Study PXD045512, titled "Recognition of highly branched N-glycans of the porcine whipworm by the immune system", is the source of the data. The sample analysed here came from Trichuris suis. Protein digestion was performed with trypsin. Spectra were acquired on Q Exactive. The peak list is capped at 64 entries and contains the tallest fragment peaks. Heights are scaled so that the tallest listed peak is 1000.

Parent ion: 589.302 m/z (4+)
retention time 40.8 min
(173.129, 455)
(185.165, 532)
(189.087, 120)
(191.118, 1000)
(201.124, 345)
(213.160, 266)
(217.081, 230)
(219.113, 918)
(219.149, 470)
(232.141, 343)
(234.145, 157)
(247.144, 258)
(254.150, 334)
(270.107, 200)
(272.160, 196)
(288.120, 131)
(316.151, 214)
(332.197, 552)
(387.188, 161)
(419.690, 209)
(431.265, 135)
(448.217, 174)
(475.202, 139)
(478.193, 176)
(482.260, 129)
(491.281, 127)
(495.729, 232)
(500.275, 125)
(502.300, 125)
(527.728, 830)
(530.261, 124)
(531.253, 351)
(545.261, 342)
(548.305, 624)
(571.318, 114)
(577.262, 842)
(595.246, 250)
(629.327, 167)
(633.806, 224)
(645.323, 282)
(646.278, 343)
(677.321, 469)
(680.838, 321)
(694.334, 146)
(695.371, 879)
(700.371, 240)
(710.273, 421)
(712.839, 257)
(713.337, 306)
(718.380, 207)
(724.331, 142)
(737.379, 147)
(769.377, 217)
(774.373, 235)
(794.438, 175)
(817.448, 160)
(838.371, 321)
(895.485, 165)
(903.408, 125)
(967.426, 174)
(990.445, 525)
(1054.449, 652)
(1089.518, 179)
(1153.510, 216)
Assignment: AFLVASEVLASLVSEKDM(+15.99)SEGR
Posterior probability: 99%
Also possible: none
Mods: oxidation on M18; Molecular formula: C101H168N26O36S; Theoretical neutral mass: 2353.1835 Da; Explained intensity: 80%; Bonds covered: 17 of 21; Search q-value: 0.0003; Residues the ladder does not order: A1-F2, S6-E7, S19-E20, G21-R22
Matched peaks:
173.129	internal SL-CO
185.165	internal LV-CO
189.087	internal SE-CO
191.118	a2
201.124	internal SL
213.160	internal LV
217.081	internal SE
219.113	b2
232.141	y2
254.150	internal LAS-H2O
270.107	internal ASE-H2O
272.160	internal LAS
288.120	internal ASE
316.151	internal SEV
332.197	b3
387.188	internal VASE
419.690	y7++
431.265	b4
448.217	y4
475.202	y8-H2O++
495.729	y9-CH4SO++
502.300	b5
527.728	y9++
531.253	y5-CH4SO
545.261	y10-CH4SO++
571.318	b6-H2O
577.262	y10++
595.246	y5
633.806	y11++
645.323	y12-CH4SO++
646.278	y6-CH4SO
677.321	y12++
680.838	y13-CH4SO++
700.371	b7-H2O
710.273	y6
712.839	y13++
713.337	y13++ iso1
718.380	b7
737.379	y14-CH4SO++
769.377	y14++
774.373	y7-CH4SO
817.448	b8
838.371	y7
967.426	y8
990.445	y9-CH4SO
1054.449	y9
1089.518	y10-CH4SO
1153.510	y10